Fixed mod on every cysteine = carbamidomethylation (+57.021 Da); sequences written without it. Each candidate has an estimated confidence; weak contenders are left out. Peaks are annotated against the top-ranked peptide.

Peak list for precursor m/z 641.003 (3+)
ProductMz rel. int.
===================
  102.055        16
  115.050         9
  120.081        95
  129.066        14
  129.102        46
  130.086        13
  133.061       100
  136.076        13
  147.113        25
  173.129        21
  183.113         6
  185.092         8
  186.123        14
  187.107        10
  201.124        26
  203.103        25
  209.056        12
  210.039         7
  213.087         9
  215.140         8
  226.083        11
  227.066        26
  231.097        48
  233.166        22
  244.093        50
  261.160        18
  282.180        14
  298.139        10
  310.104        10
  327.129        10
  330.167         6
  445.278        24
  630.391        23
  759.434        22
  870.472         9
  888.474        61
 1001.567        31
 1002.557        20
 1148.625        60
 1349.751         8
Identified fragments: 102.055 -> immonium E | 120.081 -> immonium F | 129.066 -> GA internal | 129.102 -> y(1)-18 | 130.086 -> y(1)-17 | 147.113 -> y(1) | 173.129 -> SL-28 internal | 183.113 -> SL-18 internal | 186.123 -> GK internal | 187.107 -> VS internal | 201.124 -> SL internal | 203.103 -> TE-28 internal | 213.087 -> TE-18 internal | 226.083 -> b(2)-18 | 227.066 -> b(2)-17 | 231.097 -> TE internal | 233.166 -> LF-28 internal | 244.093 -> b(2) | 261.160 -> LF internal | 327.129 -> b(3)-18 | 330.167 -> TEV internal | 445.278 -> y(5) | 630.391 -> y(7) | 759.434 -> y(8) | 870.472 -> y(9)-18 | 888.474 -> y(9) | 1001.567 -> y(10) | 1148.625 -> y(11)
Likeliest peptide: DQTEVSLFLEEGKGAGIK
Conf.: 0.90
PTMs: none | Chemical formula: C84H137N21O30 | Calculated monoisotopic mass: 1919.9840 Da | Share of listed intensity explained: 77% | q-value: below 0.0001 | Protein match: DUF342 domain-containing protein (FUT82_06145, A0A0B7GQR1)

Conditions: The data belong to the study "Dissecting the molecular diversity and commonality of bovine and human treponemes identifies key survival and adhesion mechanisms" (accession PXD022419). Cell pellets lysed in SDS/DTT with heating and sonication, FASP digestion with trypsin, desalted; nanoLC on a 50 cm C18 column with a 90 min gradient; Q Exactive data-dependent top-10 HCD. Sample details: material: cell pellet. Proteins were proteolysed with trypsin. The spectra were recorded on Q Exactive.